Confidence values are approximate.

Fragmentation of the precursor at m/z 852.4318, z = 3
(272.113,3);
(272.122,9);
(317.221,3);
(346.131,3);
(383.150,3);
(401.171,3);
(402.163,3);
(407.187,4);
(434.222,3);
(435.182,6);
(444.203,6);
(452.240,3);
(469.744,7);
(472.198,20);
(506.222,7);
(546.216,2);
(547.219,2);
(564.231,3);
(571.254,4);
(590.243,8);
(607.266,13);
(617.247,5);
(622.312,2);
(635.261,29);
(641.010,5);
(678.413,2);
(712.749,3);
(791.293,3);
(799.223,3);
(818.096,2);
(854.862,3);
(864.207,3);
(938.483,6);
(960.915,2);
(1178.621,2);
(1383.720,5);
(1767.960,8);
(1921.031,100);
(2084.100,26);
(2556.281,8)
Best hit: AEAEAYPGPSLIIAYAPC(cam)INHGIK
Probability correct: 90%
Theoretical neutral mass: 2554.2890 Da; Mass error: -6.0 ppm; Bond coverage: 8 of 23; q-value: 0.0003
Ions assigned:
(272.113,3) "?";
(272.122,9) "b3";
(317.221,3) "y3";
(346.131,3) "?";
(383.150,3) "b4-H2O";
(401.171,3) "b4";
(402.163,3) "?";
(407.187,4) "?";
(434.222,3) "?";
(435.182,6) "AEAY internal";
(444.203,6) "a5";
(452.240,3) "?";
(469.744,7) "y8++";
(472.198,20) "b5";
(506.222,7) "?";
(546.216,2) "?";
(547.219,2) "?";
(564.231,3) "?";
(571.254,4) "?";
(590.243,8) "?";
(607.266,13) "a6";
(617.247,5) "b6-H2O";
(622.312,2) "y11++";
(635.261,29) "b6";
(641.010,5) "?";
(678.413,2) "?";
(712.749,3) "?";
(791.293,3) "?";
(799.223,3) "?";
(818.096,2) "?";
(854.862,3) "?";
(864.207,3) "?";
(938.483,6) "y8";
(960.915,2) "?";
(1178.621,2) "?";
(1383.720,5) "b14";
(1767.960,8) "?";
(1921.031,100) "y18";
(2084.100,26) "y19";
(2556.281,8) "?"

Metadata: Proteins were proteolysed with trypsin.